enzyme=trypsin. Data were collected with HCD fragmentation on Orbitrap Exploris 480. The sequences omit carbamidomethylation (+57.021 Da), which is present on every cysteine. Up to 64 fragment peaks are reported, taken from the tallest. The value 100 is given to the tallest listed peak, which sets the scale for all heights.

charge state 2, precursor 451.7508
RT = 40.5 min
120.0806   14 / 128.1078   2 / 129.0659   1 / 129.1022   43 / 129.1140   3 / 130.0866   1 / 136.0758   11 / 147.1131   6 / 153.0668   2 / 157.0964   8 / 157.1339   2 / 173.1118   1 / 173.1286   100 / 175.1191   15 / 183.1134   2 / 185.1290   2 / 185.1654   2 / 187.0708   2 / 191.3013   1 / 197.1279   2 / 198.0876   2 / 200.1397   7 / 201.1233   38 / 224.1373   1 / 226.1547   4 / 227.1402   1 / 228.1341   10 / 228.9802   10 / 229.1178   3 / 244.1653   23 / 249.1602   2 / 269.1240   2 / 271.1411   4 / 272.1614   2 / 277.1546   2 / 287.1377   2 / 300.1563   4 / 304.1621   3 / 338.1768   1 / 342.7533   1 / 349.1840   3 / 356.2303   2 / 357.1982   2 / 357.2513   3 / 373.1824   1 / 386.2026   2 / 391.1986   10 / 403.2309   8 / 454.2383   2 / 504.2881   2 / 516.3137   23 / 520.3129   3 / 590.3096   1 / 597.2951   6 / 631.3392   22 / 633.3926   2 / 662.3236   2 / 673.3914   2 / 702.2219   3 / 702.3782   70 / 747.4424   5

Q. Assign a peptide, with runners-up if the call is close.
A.
  SLADIVER (0.98)

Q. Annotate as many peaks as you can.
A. 129.1140 [imm R], 157.1339 [int LA-CO], 173.1286 [a2], 175.1191 [y1], 183.1134 [b2-H2O], 185.1290 [int LA], 187.0708 [int AD], 201.1233 [b2], 229.1178 [int DI], 244.1653 [a3], 272.1614 [b3], 287.1377 [y2-NH3], 300.1563 [int LAD], 304.1621 [y2], 386.2026 [y3-NH3], 403.2309 [y3], 516.3137 [y4], 631.3392 [y5], 702.3782 [y6]

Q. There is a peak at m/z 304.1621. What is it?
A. That's y2 at m/z 304.1621, in other words the last 2 residues (ER), charge 1+.

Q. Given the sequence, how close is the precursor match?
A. Compared with the calculated m/z (451.7507), the error amounts to +0.2 ppm.

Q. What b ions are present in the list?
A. b2 and b3.